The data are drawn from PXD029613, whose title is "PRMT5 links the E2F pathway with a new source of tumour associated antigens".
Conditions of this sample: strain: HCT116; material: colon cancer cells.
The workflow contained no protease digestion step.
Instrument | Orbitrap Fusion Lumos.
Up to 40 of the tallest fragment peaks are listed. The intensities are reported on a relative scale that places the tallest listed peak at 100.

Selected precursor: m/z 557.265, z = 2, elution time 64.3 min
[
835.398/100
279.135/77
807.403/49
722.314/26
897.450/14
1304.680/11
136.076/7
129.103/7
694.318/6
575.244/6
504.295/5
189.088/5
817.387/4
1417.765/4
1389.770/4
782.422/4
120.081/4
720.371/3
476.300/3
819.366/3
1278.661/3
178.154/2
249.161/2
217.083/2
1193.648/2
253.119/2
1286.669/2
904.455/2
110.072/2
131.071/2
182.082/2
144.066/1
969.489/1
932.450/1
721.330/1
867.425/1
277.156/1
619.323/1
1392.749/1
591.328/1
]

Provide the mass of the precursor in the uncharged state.
1112.515 Da; that is (m/z − 1.00728) times 2.

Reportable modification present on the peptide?
None to report.

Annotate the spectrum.
y(1) +Y 182.082, y(2) +P 279.135, y(6) 782.422, y(7) +D 897.450, b(2) +DT 217.083, b(5) +DSR 575.244, b(6) +F 722.314, b(7) +I 835.398, b(8) +P 932.450, b(7)-H2O 817.387, a(2) 189.088, a(6) 694.318, a(7) 807.403, a(8) 904.455, internal SRFI 504.295, F immonium 120.081, Y immonium 136.076

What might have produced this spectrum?
DTDSRFIPY [99%]

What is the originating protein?
SEC23-interacting protein (SEC23IP, Q9Y6Y8), residues 350 to 358.

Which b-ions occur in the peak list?
b2, b5, b6, b7 and b8.